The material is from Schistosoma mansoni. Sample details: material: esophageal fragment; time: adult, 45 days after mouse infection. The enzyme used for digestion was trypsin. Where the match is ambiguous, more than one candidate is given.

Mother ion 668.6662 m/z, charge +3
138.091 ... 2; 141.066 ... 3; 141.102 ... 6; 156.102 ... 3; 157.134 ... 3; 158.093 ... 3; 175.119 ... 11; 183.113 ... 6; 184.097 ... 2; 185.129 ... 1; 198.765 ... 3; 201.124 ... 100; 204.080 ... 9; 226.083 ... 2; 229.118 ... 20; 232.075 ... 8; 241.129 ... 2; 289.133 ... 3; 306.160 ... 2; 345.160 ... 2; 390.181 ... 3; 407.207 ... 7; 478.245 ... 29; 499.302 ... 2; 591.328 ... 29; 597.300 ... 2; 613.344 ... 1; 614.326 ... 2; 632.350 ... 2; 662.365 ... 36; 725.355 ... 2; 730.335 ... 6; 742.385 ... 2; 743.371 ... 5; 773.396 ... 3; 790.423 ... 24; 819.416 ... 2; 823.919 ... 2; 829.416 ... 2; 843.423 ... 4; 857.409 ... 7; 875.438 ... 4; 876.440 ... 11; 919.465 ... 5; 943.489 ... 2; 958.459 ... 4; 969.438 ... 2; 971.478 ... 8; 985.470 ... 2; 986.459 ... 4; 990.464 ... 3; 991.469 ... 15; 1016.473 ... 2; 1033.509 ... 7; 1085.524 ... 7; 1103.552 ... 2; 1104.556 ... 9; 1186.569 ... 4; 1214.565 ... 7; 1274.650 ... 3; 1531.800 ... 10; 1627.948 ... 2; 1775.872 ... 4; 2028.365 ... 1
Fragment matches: 157.134: int. AI-CO; 158.093: y1-NH3; 175.119: y1; 185.129: int. AI; 201.124: a2; 229.118: b2; 289.133: y2-NH3; 306.160: y2; 390.181: y3-NH3; 407.207: y3; 478.245: y4; 499.302: int. TRLQ; 591.328: y5; 662.365: y6; 730.335: b6; 773.396: y7-NH3; 790.423: y7; 823.919: y14++; 843.423: b7; 919.465: y8; 943.489: a8; 971.478: b8; 1016.473: y9-NH3; 1033.509: y9; 1085.524: b9; 1186.569: a10; 1214.565: b10; 1274.650: y11; 1531.800: y13; 1775.872: y15
Candidate peptides:
#1 DLEDTRLQNEQAIATMR, firm
Mods: none
Formula: C81H138N26O31S
Calculated monoisotopic mass: 2002.9742 Da
Precursor error: +1.3 ppm
Explained intensity: 73%